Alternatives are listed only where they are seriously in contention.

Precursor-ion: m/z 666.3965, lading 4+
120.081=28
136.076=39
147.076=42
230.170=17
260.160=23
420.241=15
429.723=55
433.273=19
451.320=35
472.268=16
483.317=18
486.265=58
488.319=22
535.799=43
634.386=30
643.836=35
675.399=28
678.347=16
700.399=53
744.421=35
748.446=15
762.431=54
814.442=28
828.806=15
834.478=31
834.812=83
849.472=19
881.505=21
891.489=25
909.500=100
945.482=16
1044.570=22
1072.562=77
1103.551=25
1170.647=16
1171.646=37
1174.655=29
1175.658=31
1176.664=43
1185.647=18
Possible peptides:
  [+304.2071]-DLK[+304.2071]PENILVTSNGTVK[+304.2071] with a sodium ion in place of a proton (+21.982 Da) (unlocalised) (confidence 25%)
  something else (confidence 75%)
Explained peaks: 420.241 [b1+], 451.320 [y1+], 483.317 [b3++], 748.446 [y15+++], 849.472 [y13++]

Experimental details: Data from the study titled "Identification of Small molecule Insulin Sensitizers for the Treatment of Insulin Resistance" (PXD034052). Source organism: Mus musculus. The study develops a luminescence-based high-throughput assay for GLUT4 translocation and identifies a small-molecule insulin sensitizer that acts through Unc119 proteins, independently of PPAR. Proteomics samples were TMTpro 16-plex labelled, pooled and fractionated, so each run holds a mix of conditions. Sample details: multiplex: pooled TMTpro-16plex channels of mixed experimental conditions. Peptides were generated by digestion with trypsin. The measurements used Orbitrap Eclipse as the mass spectrometer and HCD for fragmentation.